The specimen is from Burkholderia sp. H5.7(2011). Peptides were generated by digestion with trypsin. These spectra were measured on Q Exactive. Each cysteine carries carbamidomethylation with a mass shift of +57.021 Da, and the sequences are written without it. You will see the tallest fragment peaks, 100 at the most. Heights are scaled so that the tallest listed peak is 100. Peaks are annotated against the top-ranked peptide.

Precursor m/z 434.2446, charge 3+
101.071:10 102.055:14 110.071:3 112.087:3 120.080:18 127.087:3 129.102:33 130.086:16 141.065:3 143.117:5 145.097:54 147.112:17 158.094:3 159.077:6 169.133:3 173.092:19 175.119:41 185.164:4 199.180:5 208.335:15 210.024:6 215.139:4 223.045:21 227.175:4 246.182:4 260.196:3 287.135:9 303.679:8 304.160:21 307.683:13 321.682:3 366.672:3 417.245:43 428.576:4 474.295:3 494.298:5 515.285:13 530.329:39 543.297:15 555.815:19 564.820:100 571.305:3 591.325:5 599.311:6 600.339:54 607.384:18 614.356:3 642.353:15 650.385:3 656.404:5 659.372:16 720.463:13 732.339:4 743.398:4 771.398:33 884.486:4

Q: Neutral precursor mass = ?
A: Neutral mass: 1299.712 Da; formula: (m/z − 1.00728) × 3.

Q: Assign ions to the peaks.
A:
102.055 → Imm-E
112.087 → Imm-R-NH3
145.097 → a2
158.094 → y1-NH3
173.092 → b2
175.119 → y1
199.180 → int(LI-CO)
227.175 → int(LI)
287.135 → y2-NH3
304.160 → y2
321.682 → b6++
417.245 → y3
515.285 → y8++
530.329 → y4
555.815 → y9-H2O++
564.820 → y9++
600.339 → y10++
642.353 → b6
659.372 → y5
743.398 → a7
771.398 → b7
884.486 → b8

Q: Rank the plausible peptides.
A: TAVRDVELIER - 99%